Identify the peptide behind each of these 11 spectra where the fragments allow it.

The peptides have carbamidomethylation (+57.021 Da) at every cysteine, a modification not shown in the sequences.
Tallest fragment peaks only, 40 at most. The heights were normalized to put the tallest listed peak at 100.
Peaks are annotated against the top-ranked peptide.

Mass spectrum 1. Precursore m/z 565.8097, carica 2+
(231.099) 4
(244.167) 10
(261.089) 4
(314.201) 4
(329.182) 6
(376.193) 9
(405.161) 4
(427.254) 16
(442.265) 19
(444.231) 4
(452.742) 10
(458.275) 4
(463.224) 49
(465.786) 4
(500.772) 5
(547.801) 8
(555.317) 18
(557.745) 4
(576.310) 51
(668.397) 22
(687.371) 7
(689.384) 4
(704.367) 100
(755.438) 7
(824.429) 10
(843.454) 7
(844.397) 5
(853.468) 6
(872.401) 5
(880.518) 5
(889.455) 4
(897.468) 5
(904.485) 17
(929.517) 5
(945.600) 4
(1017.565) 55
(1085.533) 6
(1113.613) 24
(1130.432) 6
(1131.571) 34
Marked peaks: {"QIS internal": 329.182, "y(3)": 376.193, "b(3)": 427.254, "y(4)": 463.224, "b(4)": 555.317, "y(5)": 576.310, "b(5)": 668.397, "y(6)": 704.367, "b(6)": 755.438}
Peptide matches: {"ALK[Glutaryl]QISSNR": "90%"}

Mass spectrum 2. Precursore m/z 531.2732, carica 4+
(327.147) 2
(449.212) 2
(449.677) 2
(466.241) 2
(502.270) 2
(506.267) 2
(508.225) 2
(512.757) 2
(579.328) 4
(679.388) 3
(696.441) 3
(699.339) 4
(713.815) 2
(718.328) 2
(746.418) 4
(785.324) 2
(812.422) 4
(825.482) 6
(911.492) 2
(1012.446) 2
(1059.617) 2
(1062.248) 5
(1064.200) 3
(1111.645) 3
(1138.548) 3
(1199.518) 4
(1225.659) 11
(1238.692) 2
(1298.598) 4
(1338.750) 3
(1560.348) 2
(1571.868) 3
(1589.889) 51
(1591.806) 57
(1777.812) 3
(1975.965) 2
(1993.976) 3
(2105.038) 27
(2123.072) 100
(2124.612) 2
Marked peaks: {"b(5)^2": 327.147, "b(7)^2": 449.212, "y(5)": 696.441, "b(11)^2": 713.815, "y(6)": 825.482, "b(8)": 1012.446, "y(9)": 1225.659, "y(10)": 1338.750, "b(13)": 1777.812, "b(15)": 1975.965, "y(15)": 1993.976}
Peptide matches: {"KEEEHMIDWVEK[hydroxyisobutyryl]HVVK": "30%", "KEEEHMIDWVEKHVVK[hydroxyisobutyryl]": "5%"}
Positional isomers that this scan does not fully resolve.

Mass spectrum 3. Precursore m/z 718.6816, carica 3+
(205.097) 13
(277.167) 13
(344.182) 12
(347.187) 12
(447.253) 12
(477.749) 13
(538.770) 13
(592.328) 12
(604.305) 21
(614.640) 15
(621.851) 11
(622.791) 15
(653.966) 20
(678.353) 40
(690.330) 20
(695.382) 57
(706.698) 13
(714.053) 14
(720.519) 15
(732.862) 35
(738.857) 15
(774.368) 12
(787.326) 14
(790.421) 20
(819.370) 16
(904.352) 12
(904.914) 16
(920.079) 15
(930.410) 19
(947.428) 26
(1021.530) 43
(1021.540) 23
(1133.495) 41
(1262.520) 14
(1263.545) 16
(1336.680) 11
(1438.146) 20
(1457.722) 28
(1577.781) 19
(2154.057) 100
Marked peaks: {"y(3)": 347.187, "b(10)^2": 604.305, "b(7)": 678.353, "y(6)": 690.330, "b(12)^2": 732.862, "y(11)^2": 738.857, "y(12)^2": 774.368, "y(7)": 819.370, "y(8)-NH3": 930.410, "y(8)": 947.428, "b(9)": 1021.530, "y(9)": 1133.495, "b(13)": 1577.781}
Peptide matches: {"HLAGEVAK[hydroxyisobutyryl]EWQELDDAEK": "40%"}

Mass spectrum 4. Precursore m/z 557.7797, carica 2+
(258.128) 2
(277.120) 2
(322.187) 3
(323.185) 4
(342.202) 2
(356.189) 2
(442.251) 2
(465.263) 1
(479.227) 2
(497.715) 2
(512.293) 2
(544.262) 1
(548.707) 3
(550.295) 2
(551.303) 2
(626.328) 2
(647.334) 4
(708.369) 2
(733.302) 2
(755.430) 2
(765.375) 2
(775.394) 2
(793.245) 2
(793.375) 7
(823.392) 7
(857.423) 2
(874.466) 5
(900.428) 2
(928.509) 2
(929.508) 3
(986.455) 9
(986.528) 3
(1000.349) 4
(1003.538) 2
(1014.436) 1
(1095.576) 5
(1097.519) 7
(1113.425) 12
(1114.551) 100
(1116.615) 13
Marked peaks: {"y(2)": 322.187, "y(5)": 708.369, "a(6)": 765.375, "b(6)": 793.375, "y(6)": 823.392, "y(7)": 986.455, "precursor": 1114.551}
Peptide matches: {"KYDGK[hydroxyisobutyryl]DFR": "40%"}

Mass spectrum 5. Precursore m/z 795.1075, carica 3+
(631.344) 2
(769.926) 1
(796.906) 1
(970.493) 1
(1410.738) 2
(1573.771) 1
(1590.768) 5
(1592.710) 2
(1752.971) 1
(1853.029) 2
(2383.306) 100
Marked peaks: {"b(6)": 631.344, "y(15)^2": 769.926, "y(10)": 970.493, "y(14)": 1410.738, "y(16)": 1752.971, "precursor": 2383.306}
Peptide matches: {"IGDFVVK[hydroxyisobutyryl]KPMVLGHEAAGTVTK": "35%", "IGDFVVKK[hydroxyisobutyryl]PMVLGHEAAGTVTK": "5%"}
Positional isomers that this scan does not fully resolve.

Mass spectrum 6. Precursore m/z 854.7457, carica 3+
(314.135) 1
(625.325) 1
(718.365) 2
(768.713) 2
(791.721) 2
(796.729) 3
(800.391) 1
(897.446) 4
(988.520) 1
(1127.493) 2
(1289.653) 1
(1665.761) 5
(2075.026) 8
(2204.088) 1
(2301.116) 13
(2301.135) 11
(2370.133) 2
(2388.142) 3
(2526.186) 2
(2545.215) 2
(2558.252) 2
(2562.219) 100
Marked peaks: {"SPE internal": 314.135, "b(11)^2": 625.325, "b(12)^2": 718.365, "y(6)": 800.391, "y(7)": 897.446, "y(9)": 1127.493, "b(14)": 1665.761, "y(16)": 2075.026, "y(17)": 2204.088, "y(18)": 2301.116, "b(20)": 2388.142, "precursor": 2562.219}
Peptide matches: {"SSSPEPVTHLK[hydroxyisobutyryl]WDDPYYDIAR": "35%"}

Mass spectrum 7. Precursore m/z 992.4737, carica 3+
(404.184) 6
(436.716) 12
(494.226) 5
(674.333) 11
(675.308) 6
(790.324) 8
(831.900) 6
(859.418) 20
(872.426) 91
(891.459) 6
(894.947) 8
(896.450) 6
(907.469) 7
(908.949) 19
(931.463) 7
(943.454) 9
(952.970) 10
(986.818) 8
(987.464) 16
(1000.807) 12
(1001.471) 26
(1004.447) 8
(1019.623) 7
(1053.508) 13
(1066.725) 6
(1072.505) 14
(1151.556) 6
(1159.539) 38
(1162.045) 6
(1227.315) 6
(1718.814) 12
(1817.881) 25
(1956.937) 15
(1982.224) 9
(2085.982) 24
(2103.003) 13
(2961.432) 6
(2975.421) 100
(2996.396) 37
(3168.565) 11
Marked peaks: {"b(4)": 404.184, "y(7)^2": 436.716, "y(5)": 674.333, "b(7)": 675.308, "b(8)": 790.324, "b(16)^2": 859.418, "y(7)": 872.426, "b(17)^2": 908.949, "b(18)-H2O^2": 943.454, "precursor-NH3^3": 986.818, "y(8)": 1001.471, "b(10)": 1004.447, "y(9)": 1072.505, "b(22)^2": 1151.556, "y(10)": 1159.539, "b(19)-H2O": 1956.937, "b(20)-H2O": 2085.982, "precursor": 2975.421}
Peptide matches: {"TSNTN[Deamidated]GVDTILDK[hydroxyisobutyryl]VDGVSAEPTPESWR": "40%"}

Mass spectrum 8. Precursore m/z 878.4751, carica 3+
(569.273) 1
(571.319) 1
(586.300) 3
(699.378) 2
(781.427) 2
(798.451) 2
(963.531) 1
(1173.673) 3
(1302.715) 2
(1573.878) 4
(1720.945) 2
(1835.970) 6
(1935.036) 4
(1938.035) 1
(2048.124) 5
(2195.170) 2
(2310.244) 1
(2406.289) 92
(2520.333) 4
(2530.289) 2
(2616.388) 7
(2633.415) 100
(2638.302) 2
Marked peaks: {"b(5)-NH3": 569.273, "b(5)": 586.300, "b(6)": 699.378, "b(7)-NH3": 781.427, "b(7)": 798.451, "y(9)": 963.531, "y(11)": 1173.673, "y(12)": 1302.715, "y(14)": 1573.878, "y(15)": 1720.945, "y(16)": 1835.970, "y(17)": 1935.036, "y(18)": 2048.124, "y(19)": 2195.170, "y(21)": 2406.289, "y(22)": 2520.333, "precursor": 2633.415}
Peptide matches: {"LNPNFLVDFGK[hydroxyisobutyryl]EPLGPALAHELR": "85%"}

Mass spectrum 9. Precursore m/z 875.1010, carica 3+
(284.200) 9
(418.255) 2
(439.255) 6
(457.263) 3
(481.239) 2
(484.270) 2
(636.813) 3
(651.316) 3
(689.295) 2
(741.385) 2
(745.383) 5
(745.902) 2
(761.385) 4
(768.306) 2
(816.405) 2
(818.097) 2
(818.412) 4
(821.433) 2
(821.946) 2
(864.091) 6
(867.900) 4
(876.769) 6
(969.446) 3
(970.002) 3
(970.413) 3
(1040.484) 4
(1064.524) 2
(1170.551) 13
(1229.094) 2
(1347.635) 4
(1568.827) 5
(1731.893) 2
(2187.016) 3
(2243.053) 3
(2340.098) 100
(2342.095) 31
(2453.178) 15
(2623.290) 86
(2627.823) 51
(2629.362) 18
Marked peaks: {"b(3)": 284.200, "y(8)": 969.446, "y(9)": 1040.484, "y(19)^2": 1170.551, "y(14)": 1731.893, "y(18)": 2243.053, "y(19)": 2340.098, "y(20)": 2453.178, "precursor": 2623.290}
Peptide matches: {"GLLPGCMYHVQLK[hydroxyisobutyryl]AEGNDHIER": "30%"}

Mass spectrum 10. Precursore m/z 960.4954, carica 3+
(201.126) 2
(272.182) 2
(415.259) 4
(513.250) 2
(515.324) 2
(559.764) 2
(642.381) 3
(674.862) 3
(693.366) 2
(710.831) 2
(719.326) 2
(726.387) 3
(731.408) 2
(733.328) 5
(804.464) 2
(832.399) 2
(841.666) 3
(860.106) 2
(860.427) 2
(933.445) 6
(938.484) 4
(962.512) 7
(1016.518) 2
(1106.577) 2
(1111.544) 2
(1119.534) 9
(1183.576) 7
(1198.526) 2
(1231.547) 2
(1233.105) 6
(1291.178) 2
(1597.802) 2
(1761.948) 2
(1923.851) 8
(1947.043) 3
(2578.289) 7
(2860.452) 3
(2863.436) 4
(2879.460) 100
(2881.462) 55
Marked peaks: {"b(3)": 415.259, "y(10)^2": 559.764, "b(6)": 642.381, "b(12)^2": 674.862, "b(13)^2": 731.408, "y(6)": 733.328, "y(7)": 832.399, "y(23)^3": 860.106, "y(8)": 933.445, "b(16)^2": 938.484, "y(19)^2": 1119.534, "y(21)^2": 1183.576, "y(22)^2": 1233.105, "b(15)": 1761.948, "b(17)": 1947.043, "y(23)": 2578.289, "precursor": 2879.460}
Peptide matches: {"SK[hydroxyisobutyryl]IVGAPMHDLLLWNNATVTTCHSK": "35%"}

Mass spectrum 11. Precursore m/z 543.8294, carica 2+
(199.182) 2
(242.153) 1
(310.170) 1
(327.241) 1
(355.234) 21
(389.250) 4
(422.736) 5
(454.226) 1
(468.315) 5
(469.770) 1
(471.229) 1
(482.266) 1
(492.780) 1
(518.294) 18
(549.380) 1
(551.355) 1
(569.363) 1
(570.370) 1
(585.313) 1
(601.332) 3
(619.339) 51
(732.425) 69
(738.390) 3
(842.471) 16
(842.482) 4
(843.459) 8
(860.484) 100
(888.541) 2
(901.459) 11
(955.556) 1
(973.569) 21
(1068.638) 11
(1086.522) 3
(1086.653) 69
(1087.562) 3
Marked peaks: {"a(2)": 199.182, "y(4)^2": 310.170, "a(3)": 327.241, "b(3)": 355.234, "y(2)": 389.250, "b(4)": 468.315, "y(3)": 518.294, "b(5)-H2O": 551.355, "b(5)": 569.363, "y(4)-H2O": 601.332, "y(4)": 619.339, "y(5)": 732.425, "y(6)-H2O": 842.471, "y(6)-NH3": 843.459, "y(6)": 860.484, "y(7)-H2O": 955.556, "y(7)": 973.569, "precursor": 1086.653}
Peptide matches: {"LLQLTEK[hydroxyisobutyryl]R": "90%"}

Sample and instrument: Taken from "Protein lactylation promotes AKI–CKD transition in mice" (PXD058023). The sample derives from Mus musculus. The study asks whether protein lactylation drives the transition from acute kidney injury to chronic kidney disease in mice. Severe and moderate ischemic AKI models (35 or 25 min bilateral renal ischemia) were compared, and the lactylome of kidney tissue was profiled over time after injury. For digestion, trypsin was used. Spectrometer: timsTOF Pro. Processing: isotope clusters collapsed and converted to charge 1; other peaks left as measured.